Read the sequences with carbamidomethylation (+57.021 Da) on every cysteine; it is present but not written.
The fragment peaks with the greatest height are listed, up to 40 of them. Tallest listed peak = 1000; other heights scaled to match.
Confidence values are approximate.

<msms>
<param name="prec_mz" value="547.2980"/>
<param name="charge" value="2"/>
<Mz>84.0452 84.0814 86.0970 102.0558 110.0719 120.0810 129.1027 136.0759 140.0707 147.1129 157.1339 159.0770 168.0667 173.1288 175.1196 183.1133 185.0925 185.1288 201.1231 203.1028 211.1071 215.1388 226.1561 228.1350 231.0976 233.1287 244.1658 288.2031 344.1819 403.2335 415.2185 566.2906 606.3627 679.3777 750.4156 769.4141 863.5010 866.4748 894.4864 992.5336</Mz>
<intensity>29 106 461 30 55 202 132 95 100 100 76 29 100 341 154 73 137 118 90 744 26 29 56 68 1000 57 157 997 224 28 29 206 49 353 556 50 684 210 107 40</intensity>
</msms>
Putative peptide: TELELGYLR - 0.65; else TEELLGYLR - 0.10
The peaks leave doubt about the order of one residue pair.
Observed mass: 1092.581 Da
Explained peaks under the best match:
- 231.0976: b2
- 288.2031: y2
- 203.1028: a2
- 863.5010: y7
- 750.4156: y6
- 86.0970: immonium L/I
- 344.1819: b3
- 175.1196: y1
- 136.0759: immonium Y
- 992.5336: y8
- 102.0558: immonium E
- 84.0452: immonium E-H2O

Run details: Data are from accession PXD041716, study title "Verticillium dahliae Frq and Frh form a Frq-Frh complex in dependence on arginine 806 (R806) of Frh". Species: Verticillium dahliae JR2. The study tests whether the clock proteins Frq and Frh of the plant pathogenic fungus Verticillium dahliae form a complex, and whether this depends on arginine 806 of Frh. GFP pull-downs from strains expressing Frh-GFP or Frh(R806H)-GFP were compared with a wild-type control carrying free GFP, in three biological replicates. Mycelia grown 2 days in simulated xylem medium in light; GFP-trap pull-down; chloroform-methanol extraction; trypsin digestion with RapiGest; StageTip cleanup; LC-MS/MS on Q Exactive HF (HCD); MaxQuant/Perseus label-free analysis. Proteolysis: trypsin. MS instrument: Q Exactive HF. Fragment m/z values are singly charged equivalents where a charge could be assigned, and as recorded otherwise.